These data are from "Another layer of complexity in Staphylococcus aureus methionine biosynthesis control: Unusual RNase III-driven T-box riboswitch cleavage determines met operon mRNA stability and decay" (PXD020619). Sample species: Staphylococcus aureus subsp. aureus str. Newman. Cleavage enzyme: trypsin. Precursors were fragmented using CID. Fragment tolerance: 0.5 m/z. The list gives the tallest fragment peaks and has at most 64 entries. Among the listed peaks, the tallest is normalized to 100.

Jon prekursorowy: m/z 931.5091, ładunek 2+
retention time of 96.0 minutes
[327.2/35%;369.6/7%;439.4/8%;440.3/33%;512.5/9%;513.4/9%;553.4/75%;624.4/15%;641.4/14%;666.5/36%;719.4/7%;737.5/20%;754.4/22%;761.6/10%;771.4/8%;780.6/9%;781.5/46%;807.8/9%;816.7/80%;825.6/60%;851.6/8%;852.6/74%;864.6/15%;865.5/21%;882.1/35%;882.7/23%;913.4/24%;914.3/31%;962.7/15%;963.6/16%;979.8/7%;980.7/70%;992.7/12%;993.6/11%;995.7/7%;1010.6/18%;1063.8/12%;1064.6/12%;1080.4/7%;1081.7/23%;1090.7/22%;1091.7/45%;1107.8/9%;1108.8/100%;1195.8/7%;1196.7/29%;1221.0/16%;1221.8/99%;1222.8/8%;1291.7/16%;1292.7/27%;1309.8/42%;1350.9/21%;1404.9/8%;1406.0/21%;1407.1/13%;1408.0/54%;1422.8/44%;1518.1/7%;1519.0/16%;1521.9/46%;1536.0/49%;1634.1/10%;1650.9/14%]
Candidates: {"VLQNGELQQADILIDGK[Label:13C(6)15N(2)]": "almost certain, 99%"}
Elemental formula: C74[13C]6H136N20[15N]2O28
Theoretical neutral mass: 1861.0036 Da
Explained intensity: 79%
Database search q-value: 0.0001
Protein match: Dihydroorotase (pyrC, P65905)
Position in protein: 9-25
Residues the ladder does not order: G16-K17
Annotated peaks:
[327.2/35% y3;369.6/7% unknown;439.4/8% unknown;440.3/33% y4;512.5/9% b5;513.4/9% unknown;553.4/75% y5;624.4/15% b6-NH3;641.4/14% b6;666.5/36% y6;719.4/7% unknown;737.5/20% b7-NH3;754.4/22% b7;761.6/10% y14++;771.4/8% unknown;780.6/9% unknown;781.5/46% y7;807.8/9% unknown;816.7/80% unknown;825.6/60% y15++;851.6/8% unknown;852.6/74% y8;864.6/15% b8-H2O;865.5/21% b8-NH3;882.1/35% y16++;882.7/23% b8;913.4/24% unknown;914.3/31% unknown;962.7/15% y9-H2O;963.6/16% y9-NH3;979.8/7% unknown;980.7/70% y9;992.7/12% b9-H2O;993.6/11% unknown;995.7/7% unknown;1010.6/18% b9;1063.8/12% b10-H2O;1064.6/12% b10-NH3;1080.4/7% unknown;1081.7/23% b10;1090.7/22% y10-H2O;1091.7/45% unknown;1107.8/9% unknown;1108.8/100% y10;1195.8/7% unknown;1196.7/29% b11;1221.0/16% unknown;1221.8/99% y11;1222.8/8% y11 M+1;1291.7/16% b12-H2O;1292.7/27% b12-NH3;1309.8/42% b12;1350.9/21% y12;1404.9/8% b13-H2O;1406.0/21% unknown;1407.1/13% unknown;1408.0/54% y13;1422.8/44% b13;1518.1/7% b14-H2O;1519.0/16% b14-NH3;1521.9/46% y14;1536.0/49% b14;1634.1/10% unknown;1650.9/14% b15]